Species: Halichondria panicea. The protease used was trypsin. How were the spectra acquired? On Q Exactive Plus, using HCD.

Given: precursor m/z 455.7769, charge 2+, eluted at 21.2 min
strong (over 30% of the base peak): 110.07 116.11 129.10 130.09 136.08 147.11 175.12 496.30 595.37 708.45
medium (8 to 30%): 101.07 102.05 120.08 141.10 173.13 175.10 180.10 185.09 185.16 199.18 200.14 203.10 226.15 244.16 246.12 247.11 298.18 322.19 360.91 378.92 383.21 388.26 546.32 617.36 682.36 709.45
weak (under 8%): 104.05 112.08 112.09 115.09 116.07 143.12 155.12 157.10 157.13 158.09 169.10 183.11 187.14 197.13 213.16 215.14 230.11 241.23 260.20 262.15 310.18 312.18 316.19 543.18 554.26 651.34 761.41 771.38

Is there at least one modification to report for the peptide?
Modifications to report: none.

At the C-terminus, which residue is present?
R, that is, arginine.

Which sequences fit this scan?
1) TTIIVAHR: fairly confident, 90%

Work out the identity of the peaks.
[(175.12, "y1"), (312.18, "y2"), (383.21, "y3"), (595.37, "y5"), (708.45, "y6"), (203.10, "b2"), (316.19, "b3"), (158.09, "y1-17"), (185.09, "b2-18"), (298.18, "b3-18"), (175.10, "a2"), (110.07, "imm H"), (112.09, "imm R-17")]

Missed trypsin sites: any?
No.